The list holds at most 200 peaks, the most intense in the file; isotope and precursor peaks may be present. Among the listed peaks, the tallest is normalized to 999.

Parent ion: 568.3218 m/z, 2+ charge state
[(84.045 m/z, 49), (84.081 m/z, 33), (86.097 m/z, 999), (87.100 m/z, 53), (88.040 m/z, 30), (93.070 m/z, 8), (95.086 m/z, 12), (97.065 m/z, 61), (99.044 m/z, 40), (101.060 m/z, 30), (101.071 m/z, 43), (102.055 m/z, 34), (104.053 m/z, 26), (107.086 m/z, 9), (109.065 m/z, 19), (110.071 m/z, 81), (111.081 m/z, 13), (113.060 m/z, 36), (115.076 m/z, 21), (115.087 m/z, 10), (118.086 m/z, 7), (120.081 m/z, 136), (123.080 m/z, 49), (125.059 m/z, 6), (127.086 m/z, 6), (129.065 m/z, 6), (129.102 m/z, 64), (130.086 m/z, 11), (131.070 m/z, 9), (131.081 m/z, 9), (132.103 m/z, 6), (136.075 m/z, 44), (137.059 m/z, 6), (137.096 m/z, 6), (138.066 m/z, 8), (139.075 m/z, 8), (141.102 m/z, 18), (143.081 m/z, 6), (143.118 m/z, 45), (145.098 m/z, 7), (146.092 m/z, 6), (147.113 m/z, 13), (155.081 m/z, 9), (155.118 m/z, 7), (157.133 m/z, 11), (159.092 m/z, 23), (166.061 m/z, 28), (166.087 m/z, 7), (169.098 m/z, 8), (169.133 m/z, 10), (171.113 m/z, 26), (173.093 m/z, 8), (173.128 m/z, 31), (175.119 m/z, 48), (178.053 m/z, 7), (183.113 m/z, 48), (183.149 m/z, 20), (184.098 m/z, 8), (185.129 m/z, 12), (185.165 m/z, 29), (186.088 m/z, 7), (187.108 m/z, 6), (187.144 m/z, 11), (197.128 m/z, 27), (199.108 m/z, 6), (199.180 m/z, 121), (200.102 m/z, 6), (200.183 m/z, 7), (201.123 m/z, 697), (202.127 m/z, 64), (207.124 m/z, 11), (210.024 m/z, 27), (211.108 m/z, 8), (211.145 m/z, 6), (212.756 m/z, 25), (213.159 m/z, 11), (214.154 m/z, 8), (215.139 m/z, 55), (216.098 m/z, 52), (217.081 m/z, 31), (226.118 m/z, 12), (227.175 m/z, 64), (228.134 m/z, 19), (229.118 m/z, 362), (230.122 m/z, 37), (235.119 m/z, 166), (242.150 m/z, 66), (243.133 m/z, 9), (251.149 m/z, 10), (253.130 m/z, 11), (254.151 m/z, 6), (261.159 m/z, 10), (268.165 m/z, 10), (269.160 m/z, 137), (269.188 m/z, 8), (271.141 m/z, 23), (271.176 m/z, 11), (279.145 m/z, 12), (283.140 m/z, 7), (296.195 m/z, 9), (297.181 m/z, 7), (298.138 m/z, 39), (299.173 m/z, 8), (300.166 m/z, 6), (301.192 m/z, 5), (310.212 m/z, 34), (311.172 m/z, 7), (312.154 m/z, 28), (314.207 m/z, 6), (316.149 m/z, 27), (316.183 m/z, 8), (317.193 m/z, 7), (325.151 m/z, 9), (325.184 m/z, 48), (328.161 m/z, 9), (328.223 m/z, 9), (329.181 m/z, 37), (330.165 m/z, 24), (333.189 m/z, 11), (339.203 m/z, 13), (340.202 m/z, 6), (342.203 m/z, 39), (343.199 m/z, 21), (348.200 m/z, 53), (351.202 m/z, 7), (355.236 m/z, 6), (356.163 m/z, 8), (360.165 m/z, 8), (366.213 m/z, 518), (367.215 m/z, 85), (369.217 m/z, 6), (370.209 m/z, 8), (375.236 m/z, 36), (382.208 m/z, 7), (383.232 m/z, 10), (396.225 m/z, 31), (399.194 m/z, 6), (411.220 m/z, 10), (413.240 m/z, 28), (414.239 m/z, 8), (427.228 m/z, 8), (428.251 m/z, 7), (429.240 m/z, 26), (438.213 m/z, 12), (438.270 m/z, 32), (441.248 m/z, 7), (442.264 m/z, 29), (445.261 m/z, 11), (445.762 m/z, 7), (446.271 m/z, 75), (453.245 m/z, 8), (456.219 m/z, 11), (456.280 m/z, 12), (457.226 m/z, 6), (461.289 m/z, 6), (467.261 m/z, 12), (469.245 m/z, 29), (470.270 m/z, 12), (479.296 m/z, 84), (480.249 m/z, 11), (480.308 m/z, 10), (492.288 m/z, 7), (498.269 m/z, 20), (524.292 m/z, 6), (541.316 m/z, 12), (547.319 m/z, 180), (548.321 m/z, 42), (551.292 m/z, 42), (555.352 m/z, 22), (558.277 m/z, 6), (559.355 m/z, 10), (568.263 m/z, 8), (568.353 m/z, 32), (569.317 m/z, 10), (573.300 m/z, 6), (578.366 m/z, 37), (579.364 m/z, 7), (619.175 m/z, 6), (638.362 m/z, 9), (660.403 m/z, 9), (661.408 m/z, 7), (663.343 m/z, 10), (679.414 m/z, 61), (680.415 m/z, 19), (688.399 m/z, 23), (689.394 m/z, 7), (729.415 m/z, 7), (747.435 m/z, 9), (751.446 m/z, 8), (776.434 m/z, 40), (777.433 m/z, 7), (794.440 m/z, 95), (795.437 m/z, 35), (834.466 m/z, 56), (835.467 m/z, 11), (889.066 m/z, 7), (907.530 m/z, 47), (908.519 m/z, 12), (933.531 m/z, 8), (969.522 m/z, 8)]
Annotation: [(132.10, "y1"), (269.16, "y2"), (366.21, "y3"), (479.30, "y4"), (578.37, "y5"), (679.41, "y6"), (794.44, "y7"), (907.53, "y8"), (229.12, "b2"), (342.20, "b3"), (558.28, "b5"), (251.15, "y2-18"), (348.20, "y3-18"), (461.29, "y4-18"), (776.43, "y7-18"), (445.26, "y8-18^2"), (211.11, "b2-18"), (88.04, "a1"), (201.12, "a2"), (314.21, "a3"), (183.15, "internal LP-28"), (185.17, "internal VL-28"), (199.18, "internal LL-28"), (207.12, "internal PH-28"), (211.15, "internal LP"), (213.16, "internal VL"), (217.08, "internal DT"), (227.18, "internal LL"), (235.12, "internal PH"), (298.14, "internal DTV-18"), (310.21, "internal VLP"), (312.15, "internal LDT-18"), (316.15, "internal DTV"), (330.17, "internal LDT"), (86.10, "Imm-L/I"), (110.07, "Imm-H"), (87.10, "Imm-L/I iso1"), (200.18, "internal LL-28 iso1"), (202.13, "a2 iso1"), (230.12, "b2 iso1"), (367.22, "y3 iso1"), (445.76, "y8-18^2 iso1"), (680.42, "y6 iso1"), (777.43, "y7-18 iso1"), (795.44, "y7 iso1")]
Suggested sequence: DLLDTVLPHL
Confidence in the match: 0.99
PTMs: none | Molecular formula: C52H86N12O16 | Monoisotopic mass: 1134.6285 Da | Bonds covered: 8 of 9 | From protein: Cullin-associated NEDD8-dissociated protein 1 (CAND1, Q86VP6) | Position in protein: 1043-1052 | Neutral mass: 1134.629 Da | Order not fixed by the main ion series: D1-L2

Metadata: In terms of species, the sample is from Homo sapiens. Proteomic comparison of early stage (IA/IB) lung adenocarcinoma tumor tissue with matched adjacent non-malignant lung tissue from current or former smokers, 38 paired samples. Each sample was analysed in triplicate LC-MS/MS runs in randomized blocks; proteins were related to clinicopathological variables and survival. Sample conditions: material: lung tissue; clinical group: adjacent non-malignant lung tissue; method: nanoLC-MS/MS, Q Exactive Plus, data-dependent, label-free. The technique used to fragment the peptides was HCD.